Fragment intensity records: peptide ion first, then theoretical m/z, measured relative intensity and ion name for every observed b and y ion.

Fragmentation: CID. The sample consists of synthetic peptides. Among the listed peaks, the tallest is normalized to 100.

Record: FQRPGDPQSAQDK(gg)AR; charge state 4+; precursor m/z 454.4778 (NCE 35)
175.119 = 7.00 = y1+
216.621 = 6.00 = b3++
244.651 = 13.00 = y3++
246.156 = 29.00 = y2+
265.148 = 2.00 = b4++
268.144 = 3.00 = y6+++
276.134 = 14.00 = b2+
293.658 = 5.00 = b5++
297.154 = 3.00 = y7+++
302.164 = 9.00 = y4++
339.841 = 3.00 = y8+++
351.172 = 93.02 = b6++
366.193 = 30.00 = y5++
372.191 = 100.00 = y9+++
399.698 = 9.00 = b7++
401.712 = 20.00 = y6++
410.534 = 10.00 = y10+++
429.541 = 8.00 = y11+++
432.235 = 18.99 = b3+
445.228 = 22.00 = y7++
461.892 = 5.00 = y12+++
463.728 = 30.00 = b8++
488.294 = 22.00 = y3+
507.244 = 37.01 = b9++
509.257 = 11.00 = y8++
513.926 = 87.99 = y13+++
523.918 = 21.00 = b13+++
529.288 = 21.00 = b4+
542.762 = 56.01 = b10++
547.597 = 6.00 = b14+++
556.612 = 45.00 = y14+++
557.784 = 87.99 = y9++
586.310 = 35.01 = b5+
603.321 = 64.99 = y4+
606.791 = 10.00 = b11++
615.297 = 5.00 = y10++
643.808 = 6.00 = y11++
664.305 = 8.00 = b12++
692.334 = 6.00 = y12++
701.337 = 50.98 = b6+
731.379 = 41.99 = y5+
785.374 = 1.00 = b13++
802.417 = 2.00 = y6+
889.449 = 4.00 = y7+
926.448 = 1.00 = b8+

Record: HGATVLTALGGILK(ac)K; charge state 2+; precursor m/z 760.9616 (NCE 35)
266.125 = 2.00 = b3+
317.218 = 5.00 = y2+
340.690 = 4.00 = b7++
367.172 = 4.00 = b4+
430.302 = 8.00 = y3+
432.751 = 4.00 = b9++
461.261 = 2.00 = b10++
466.241 = 8.00 = b5+
471.803 = 2.00 = y9++
489.772 = 5.00 = b11++
528.345 = 6.00 = y10++
543.386 = 5.00 = y4+
546.314 = 3.00 = b12++
577.879 = 2.00 = y11++
579.325 = 11.00 = b6+
600.408 = 7.00 = y5+
628.403 = 7.00 = y12++
657.429 = 21.00 = y6+
680.373 = 7.00 = b7+
687.909 = 9.00 = b14++
692.432 = 4.00 = y14++
751.410 = 100.00 = b8+
770.513 = 9.00 = y7+
841.551 = 13.00 = y8+
864.494 = 16.00 = b9+
921.515 = 7.00 = b10+
942.598 = 24.00 = y9+
978.537 = 7.00 = b11+
1055.682 = 27.00 = y10+
1091.621 = 9.00 = b12+
1154.751 = 9.00 = y11+
1204.705 = 11.00 = b13+
1255.798 = 9.00 = y12+
1326.836 = 10.00 = y13+
1374.810 = 11.00 = b14+
1383.857 = 9.00 = y14+

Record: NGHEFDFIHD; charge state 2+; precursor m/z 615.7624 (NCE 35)
271.104 = 20.00 = y2+
309.131 = 5.00 = b3+
384.188 = 3.00 = y3+
438.173 = 8.00 = b4+
480.714 = 8.00 = b8++
530.230 = 100.00 = y8++
531.256 = 18.01 = y4+
549.244 = 34.01 = b9++
558.741 = 18.99 = y9++
585.242 = 7.00 = b5+
646.283 = 6.00 = y5+
700.269 = 17.00 = b6+
793.352 = 18.01 = y6+
847.337 = 6.00 = b7+
922.394 = 17.00 = y7+
960.421 = 36.01 = b8+
1059.453 = 1.00 = y8+

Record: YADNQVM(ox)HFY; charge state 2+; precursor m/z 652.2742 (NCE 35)
235.108 = 22.62 = b2+
329.150 = 17.86 = y2+
350.135 = 22.62 = b3+
356.660 = 2.38 = y5++
464.178 = 10.71 = b4+
466.208 = 66.65 = y3+
477.711 = 5.95 = y7++
488.203 = 15.48 = b8++
535.224 = 44.04 = y8++
561.737 = 57.13 = b9++
570.743 = 25.00 = y9++
592.236 = 30.96 = b5+
613.244 = 100.00 = y4+
691.305 = 22.62 = b6+
712.312 = 77.39 = y5+
838.340 = 16.66 = b7+
840.371 = 16.66 = y6+
954.414 = 39.28 = y7+
975.399 = 22.62 = b8+
1069.441 = 73.83 = y8+
1122.467 = 9.52 = b9+
1140.478 = 9.52 = y9+

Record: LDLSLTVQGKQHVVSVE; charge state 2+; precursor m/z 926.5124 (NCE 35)
342.202 = 2.00 = b3+
429.234 = 5.00 = b4+
433.229 = 6.00 = y4+
463.259 = 1.00 = y8++
532.298 = 3.00 = y5+
542.318 = 5.00 = b5+
592.338 = 4.00 = b11++
605.333 = 1.00 = y11++
643.366 = 7.00 = b6+
655.857 = 3.00 = y12++
660.867 = 40.99 = b12++
669.357 = 8.00 = y6+
710.401 = 77.00 = b13++
712.399 = 6.00 = y13++
742.435 = 13.00 = b7+
755.915 = 7.00 = y14++
759.936 = 100.00 = b14++
797.415 = 6.00 = y7+
803.452 = 46.00 = b15++
812.457 = 15.00 = y15++
852.986 = 96.00 = b16++
869.970 = 2.00 = y16++
870.493 = 14.00 = b8+
982.532 = 23.00 = y9+
1055.609 = 5.00 = b10+
1110.590 = 10.00 = y10+
1183.668 = 10.00 = b11+
1209.659 = 10.00 = y11+
1310.706 = 11.00 = y12+
1320.727 = 10.00 = b12+
1419.795 = 17.00 = b13+
1423.790 = 2.00 = y13+
1518.864 = 4.00 = b14+

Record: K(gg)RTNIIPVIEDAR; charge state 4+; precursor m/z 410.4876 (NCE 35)
175.119 = 2.00 = y1+
243.145 = 2.00 = b5+++
245.616 = 2.00 = y4++
246.156 = 4.00 = y2+
280.840 = 2.00 = b6+++
302.158 = 16.00 = y5++
313.191 = 6.00 = b7+++
361.183 = 10.00 = y3+
364.214 = 4.00 = b5++
383.908 = 3.00 = b9+++
400.219 = 4.00 = y7++
420.756 = 9.00 = b6++
426.922 = 5.00 = b10+++
469.283 = 11.00 = b7++
490.226 = 31.01 = y4+
518.817 = 100.00 = b8++
575.359 = 18.01 = b9++
603.310 = 8.00 = y5+
840.505 = 2.00 = b6+

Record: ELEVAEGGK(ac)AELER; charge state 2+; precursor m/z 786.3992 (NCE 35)
243.134 = 7.00 = b2+
304.162 = 9.00 = y2+
372.177 = 12.00 = b3+
417.246 = 24.00 = y3+
422.730 = 3.00 = y7++
451.241 = 3.00 = y8++
471.245 = 12.00 = b4+
478.240 = 2.00 = b9++
513.759 = 6.00 = b10++
515.762 = 3.00 = y9++
542.282 = 12.00 = b5+
546.288 = 31.01 = y4+
551.280 = 6.00 = y10++
578.280 = 3.00 = b11++
600.815 = 9.00 = y11++
617.325 = 43.99 = y5+
634.822 = 5.00 = b12++
665.336 = 28.00 = y12++
671.325 = 37.01 = b6+
699.343 = 8.00 = b13++
721.878 = 15.00 = y13++
728.346 = 23.00 = b7+
844.452 = 31.01 = y7+
901.474 = 100.00 = y8+
955.473 = 33.01 = b9+
1026.510 = 24.00 = b10+
1030.516 = 58.01 = y9+
1101.553 = 58.98 = y10+
1155.553 = 22.00 = b11+
1200.622 = 11.00 = y11+
1268.637 = 12.00 = b12+
1329.664 = 9.00 = y12+
1397.679 = 17.00 = b13+
1442.749 = 3.00 = y13+

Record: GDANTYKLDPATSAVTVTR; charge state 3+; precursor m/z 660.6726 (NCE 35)
244.093 = 3.00 = b3+
276.167 = 8.00 = y2+
288.179 = 3.00 = y5++
323.698 = 2.00 = y6++
358.136 = 3.00 = b4+
367.214 = 2.00 = y7++
375.235 = 25.00 = y3+
417.738 = 6.00 = y8++
432.217 = 3.00 = b8++
453.256 = 2.00 = y9++
459.183 = 3.00 = b5+
476.283 = 56.01 = y4+
489.730 = 11.00 = b9++
501.783 = 60.99 = y10++
538.256 = 6.00 = b10++
559.296 = 22.00 = y11++
573.775 = 31.01 = b11++
575.351 = 100.00 = y5+
615.838 = 30.00 = y12++
622.247 = 9.00 = b6+
624.299 = 18.99 = b12++
646.388 = 33.01 = y6+
667.815 = 2.00 = b13++
703.333 = 36.01 = b14++
733.420 = 31.01 = y7+
750.342 = 26.00 = b7+
752.868 = 26.00 = b15++
761.417 = 4.00 = y14++
803.391 = 27.00 = b16++
811.941 = 5.00 = y15++
834.468 = 23.00 = y8+
852.926 = 10.00 = b17++
863.426 = 22.00 = b8+
868.963 = 18.01 = y16++
903.449 = 10.00 = b18++
904.481 = 8.00 = y17++
905.505 = 4.00 = y9+
961.995 = 2.00 = y18++
978.453 = 34.01 = b9+
1002.558 = 6.00 = y10+
1075.505 = 1.00 = b10+
1117.585 = 1.00 = y11+
1146.543 = 6.00 = b11+
1247.590 = 2.00 = b12+

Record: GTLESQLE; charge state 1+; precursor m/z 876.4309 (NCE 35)
261.145 = 1.00 = y2+
389.203 = 4.00 = y3+
401.203 = 4.00 = b4+
476.235 = 9.00 = y4+
488.235 = 4.00 = b5+
605.278 = 5.00 = y5+
616.294 = 31.01 = b6+
718.362 = 8.00 = y6+
729.378 = 100.00 = b7+

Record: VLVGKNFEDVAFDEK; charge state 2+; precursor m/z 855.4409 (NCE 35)
276.155 = 15.00 = y2+
312.228 = 3.00 = b3+
369.250 = 2.00 = b4+
391.182 = 20.00 = y3+
412.195 = 1.00 = y7++
497.345 = 2.00 = b5+
501.766 = 1.00 = b9++
538.251 = 26.00 = y4+
551.301 = 1.00 = b10++
586.819 = 2.00 = b11++
609.288 = 54.00 = y5+
611.388 = 32.01 = b6+
660.353 = 2.00 = b12++
671.320 = 15.00 = y11++
699.830 = 46.00 = y12++
708.356 = 35.01 = y6+
717.867 = 2.00 = b13++
749.365 = 100.00 = y13++
758.456 = 20.00 = b7+
782.388 = 15.00 = b14++
805.907 = 12.00 = y14++
823.383 = 39.99 = y7+
887.499 = 11.00 = b8+
952.426 = 37.99 = y8+
1002.525 = 18.99 = b9+
1099.494 = 97.02 = y9+
1101.594 = 35.01 = b10+
1172.631 = 18.01 = b11+
1319.699 = 18.01 = b12+
1341.632 = 8.00 = y11+
1398.654 = 38.99 = y12+
1434.726 = 18.99 = b13+
1497.722 = 9.00 = y13+
1563.769 = 5.00 = b14+